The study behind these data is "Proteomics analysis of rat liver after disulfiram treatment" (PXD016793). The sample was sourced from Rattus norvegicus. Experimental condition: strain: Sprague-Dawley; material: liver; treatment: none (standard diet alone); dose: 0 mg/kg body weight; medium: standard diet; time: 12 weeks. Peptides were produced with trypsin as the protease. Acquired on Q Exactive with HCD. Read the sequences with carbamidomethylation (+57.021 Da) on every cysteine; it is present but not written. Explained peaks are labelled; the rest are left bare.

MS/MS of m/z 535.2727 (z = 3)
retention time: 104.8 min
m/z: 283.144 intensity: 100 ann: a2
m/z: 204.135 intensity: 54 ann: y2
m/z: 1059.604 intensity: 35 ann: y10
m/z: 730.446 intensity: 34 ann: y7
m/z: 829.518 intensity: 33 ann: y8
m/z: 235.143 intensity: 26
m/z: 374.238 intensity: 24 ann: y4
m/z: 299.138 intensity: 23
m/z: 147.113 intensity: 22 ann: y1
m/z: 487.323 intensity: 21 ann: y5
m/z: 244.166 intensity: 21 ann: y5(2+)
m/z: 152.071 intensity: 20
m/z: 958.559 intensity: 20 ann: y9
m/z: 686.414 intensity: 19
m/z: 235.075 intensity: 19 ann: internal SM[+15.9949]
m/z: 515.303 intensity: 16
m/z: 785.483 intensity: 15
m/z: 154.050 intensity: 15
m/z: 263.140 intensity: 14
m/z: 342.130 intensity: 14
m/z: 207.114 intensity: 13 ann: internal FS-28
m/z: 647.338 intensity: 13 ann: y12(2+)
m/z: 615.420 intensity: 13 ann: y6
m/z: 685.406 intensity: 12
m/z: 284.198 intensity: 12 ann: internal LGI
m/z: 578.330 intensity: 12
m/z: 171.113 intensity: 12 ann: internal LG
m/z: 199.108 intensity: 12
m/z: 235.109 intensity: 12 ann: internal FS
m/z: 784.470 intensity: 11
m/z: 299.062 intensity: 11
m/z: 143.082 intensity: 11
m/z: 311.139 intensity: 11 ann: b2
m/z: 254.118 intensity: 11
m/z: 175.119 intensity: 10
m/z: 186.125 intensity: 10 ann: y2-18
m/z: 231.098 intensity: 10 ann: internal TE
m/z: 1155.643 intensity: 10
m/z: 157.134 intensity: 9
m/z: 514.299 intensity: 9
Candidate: YFSM[+15.9949]TEVDKLGIGK
Confidence in the match: 0.99
Modifications: oxidation on M4
Molecular formula: C72H114N16O23S
Theoretical neutral mass: 1602.7963 Da
Intensity explained: 63%
Backbone bonds with an ion: 10 of 13
From protein: Arginase-1 (Arg1, P07824)
Residues: 197-210
Neutral mass: 1602.796 Da
Order taken from the database: Y1-F2, S3-M4, G11-I12